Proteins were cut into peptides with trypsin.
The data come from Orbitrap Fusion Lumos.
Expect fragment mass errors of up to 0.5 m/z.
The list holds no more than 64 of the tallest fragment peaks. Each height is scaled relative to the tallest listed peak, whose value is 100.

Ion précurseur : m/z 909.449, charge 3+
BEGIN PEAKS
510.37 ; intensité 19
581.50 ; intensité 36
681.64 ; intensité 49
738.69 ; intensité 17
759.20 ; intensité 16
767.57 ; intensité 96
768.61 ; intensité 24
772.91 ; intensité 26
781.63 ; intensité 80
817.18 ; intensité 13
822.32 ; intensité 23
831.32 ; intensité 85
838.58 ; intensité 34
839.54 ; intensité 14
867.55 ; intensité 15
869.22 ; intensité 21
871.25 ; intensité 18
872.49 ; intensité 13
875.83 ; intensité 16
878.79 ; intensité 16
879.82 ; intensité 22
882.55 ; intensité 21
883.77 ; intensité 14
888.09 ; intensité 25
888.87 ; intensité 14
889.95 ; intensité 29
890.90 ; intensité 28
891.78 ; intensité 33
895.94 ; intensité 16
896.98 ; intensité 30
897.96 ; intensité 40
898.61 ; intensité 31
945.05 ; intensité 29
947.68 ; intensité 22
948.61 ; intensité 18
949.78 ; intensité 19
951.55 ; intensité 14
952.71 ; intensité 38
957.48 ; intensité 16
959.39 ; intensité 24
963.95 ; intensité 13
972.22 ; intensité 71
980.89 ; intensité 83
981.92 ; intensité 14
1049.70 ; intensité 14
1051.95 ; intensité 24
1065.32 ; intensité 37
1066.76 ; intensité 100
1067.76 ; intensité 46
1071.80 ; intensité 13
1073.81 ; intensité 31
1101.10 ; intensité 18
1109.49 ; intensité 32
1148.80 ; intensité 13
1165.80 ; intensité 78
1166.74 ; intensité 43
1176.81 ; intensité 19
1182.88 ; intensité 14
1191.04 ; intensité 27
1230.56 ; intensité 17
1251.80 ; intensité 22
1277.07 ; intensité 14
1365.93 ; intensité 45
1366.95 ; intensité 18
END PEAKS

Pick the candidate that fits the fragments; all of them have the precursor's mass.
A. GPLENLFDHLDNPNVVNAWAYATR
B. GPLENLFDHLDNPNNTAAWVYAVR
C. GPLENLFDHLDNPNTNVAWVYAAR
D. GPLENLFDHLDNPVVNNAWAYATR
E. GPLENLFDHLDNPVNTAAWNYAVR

It is D, GPLENLFDHLDNPVVNNAWAYATR.

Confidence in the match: confident
Peak identities:
ion	m/z
y_4	510.37
y_5	581.50
y_6	767.57
y_7	838.58
y_8	952.71
y_9	1066.76
y_10	1165.80
y_12²⁺	681.64
y_13²⁺	738.69
y_21²⁺	1230.56
b_11	1251.80
b_12	1365.93
b_14²⁺	781.63
b_15²⁺	831.32
b_16²⁺	888.09
b_17²⁺	945.05
b_18²⁺	980.89
b_19²⁺	1073.81
b_20²⁺	1109.49
b_21²⁺	1191.04
b_23²⁺	1277.07
y_9-NH3	1049.70
b_15-H2O²⁺	822.32
y_6 isotope	768.61
y_7 isotope	839.54
y_9 isotope	1067.76
y_10 isotope	1166.74
b_12 isotope	1366.95